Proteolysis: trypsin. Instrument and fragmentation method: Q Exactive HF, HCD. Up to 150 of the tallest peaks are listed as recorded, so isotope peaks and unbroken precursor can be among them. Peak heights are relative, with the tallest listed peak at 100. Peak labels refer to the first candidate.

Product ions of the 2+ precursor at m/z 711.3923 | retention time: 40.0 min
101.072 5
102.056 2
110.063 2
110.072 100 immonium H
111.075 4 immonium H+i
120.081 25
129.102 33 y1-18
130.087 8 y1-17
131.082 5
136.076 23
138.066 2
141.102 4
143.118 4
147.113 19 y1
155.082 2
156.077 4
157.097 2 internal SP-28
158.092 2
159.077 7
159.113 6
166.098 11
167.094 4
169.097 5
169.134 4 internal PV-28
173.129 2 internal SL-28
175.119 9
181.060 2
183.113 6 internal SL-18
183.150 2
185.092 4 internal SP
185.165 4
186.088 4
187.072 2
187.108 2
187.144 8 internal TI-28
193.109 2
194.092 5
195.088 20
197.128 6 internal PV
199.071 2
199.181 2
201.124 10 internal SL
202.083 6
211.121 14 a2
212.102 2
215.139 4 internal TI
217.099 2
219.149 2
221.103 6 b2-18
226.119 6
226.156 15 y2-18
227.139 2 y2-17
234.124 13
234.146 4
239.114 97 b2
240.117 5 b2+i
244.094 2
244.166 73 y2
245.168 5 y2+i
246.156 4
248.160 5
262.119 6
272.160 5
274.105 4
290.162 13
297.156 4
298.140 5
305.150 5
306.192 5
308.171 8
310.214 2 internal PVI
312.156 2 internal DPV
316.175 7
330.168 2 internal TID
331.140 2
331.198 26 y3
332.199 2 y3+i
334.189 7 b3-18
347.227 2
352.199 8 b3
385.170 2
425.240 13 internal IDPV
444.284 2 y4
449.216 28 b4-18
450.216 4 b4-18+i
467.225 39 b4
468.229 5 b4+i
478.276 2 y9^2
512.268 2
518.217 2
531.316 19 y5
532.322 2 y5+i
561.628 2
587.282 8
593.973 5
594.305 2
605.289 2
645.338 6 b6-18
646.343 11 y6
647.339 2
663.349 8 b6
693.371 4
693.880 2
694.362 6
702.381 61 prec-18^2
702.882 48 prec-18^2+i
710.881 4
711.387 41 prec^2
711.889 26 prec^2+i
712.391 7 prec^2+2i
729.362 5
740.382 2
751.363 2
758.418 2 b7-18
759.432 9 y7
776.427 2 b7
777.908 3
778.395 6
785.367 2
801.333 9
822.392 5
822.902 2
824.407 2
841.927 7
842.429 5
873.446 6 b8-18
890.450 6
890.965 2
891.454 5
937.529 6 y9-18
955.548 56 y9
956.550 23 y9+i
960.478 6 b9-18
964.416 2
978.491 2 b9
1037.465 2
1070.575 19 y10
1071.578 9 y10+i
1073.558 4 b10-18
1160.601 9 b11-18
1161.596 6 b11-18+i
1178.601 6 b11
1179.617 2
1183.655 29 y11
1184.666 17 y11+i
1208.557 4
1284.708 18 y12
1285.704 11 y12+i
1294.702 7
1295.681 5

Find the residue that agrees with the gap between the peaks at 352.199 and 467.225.
The observed gap, 115.026, agrees with the residue mass of aspartate (D), 115.027.

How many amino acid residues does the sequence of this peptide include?
13 amino acid residues.

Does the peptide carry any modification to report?
No, there is none to report.

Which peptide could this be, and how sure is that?
HTIDPVIDSLSPK
Confidence in the match: 0.90

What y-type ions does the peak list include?
y1, y2, y3, y4, y5, y6, y7, y9, y10, y11 and y12.

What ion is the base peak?
m/z 110.072 corresponds to immonium H, i.e. the immonium ion of histidine.